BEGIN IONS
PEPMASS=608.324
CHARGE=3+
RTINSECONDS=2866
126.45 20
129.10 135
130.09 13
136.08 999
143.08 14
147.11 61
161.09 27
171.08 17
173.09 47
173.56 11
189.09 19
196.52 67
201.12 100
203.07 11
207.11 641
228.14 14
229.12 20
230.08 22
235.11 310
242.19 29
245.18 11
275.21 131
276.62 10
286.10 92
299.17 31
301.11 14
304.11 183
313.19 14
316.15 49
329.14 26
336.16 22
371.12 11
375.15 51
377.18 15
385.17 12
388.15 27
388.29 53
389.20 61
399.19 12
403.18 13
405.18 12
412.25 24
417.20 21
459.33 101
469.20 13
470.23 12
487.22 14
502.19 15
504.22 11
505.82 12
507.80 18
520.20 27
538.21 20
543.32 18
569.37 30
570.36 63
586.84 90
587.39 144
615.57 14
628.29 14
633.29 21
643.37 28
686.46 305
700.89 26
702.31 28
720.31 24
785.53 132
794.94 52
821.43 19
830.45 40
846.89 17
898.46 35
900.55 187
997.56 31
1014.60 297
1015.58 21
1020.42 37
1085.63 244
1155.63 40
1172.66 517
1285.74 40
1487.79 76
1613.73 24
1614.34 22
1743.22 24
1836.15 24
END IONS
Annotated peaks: Y immonium 136.08, a2 207.11, y11 1172.66, b2 235.11, y6 686.46, y9 1014.60, y10 1085.63, y8 900.55, internal TSD 304.11, y5 587.39, y1-H2O 129.10, y7 785.53, y2 275.21, y4 459.33, internal IS 201.12, internal TSD-H2O 286.10, y11^2 586.84, y14 1487.79, y5-NH3 570.36, y1 147.11, y3 388.29, y15^2 794.94, internal ATSD 375.15, internal SDI 316.15, internal AT 173.09, y12 1285.74, y16^2 830.45, y11-NH3 1155.63, b10-H2O 1020.42, y9-NH3 997.56, internal VQA 299.17, internal IK 242.19, y12^2 643.37, b5-H2O 520.20, internal SAND 388.15, internal TS-CO 161.09, internal NDV 329.14, y13^2 700.89, b7-H2O 720.31, internal VQAI 412.25, b3 336.16, internal ND 230.08, internal TSDI 417.20, b6-H2O 633.29, b5 538.21, internal DI 229.12, internal TS 189.09, y16-H2O^2 821.43, y9^2 507.80, y10^2 543.32, internal TS-H2O 171.08, internal VQ 228.14, internal QAI 313.19, internal AND 301.11, internal SDIS 403.18, y1-NH3 130.09, b4-H2O 405.18, internal SD 203.07
Top hit: YATSDISANDVVQAIKK - 0.99
Intensity explained: 91%
Cleavages seen: 16 of 16
From protein: Putative trihydroxynaphthalene reductase (tih, A7DWM6)
Residues: 60-76
Observed mass: 1821.950 Da
Order taken from the database: none

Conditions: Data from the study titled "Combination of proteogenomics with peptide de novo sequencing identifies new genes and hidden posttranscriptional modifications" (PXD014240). Species sampled: Sordaria macrospora. Recorded for this sample: strain: R19027 (wild type); genotype: wild type; genome: PRJNA391581; material: mycelium; time: 7 days; medium: BMM liquid medium; method: trypsin digestion, pH 8. Digestion enzyme: trypsin.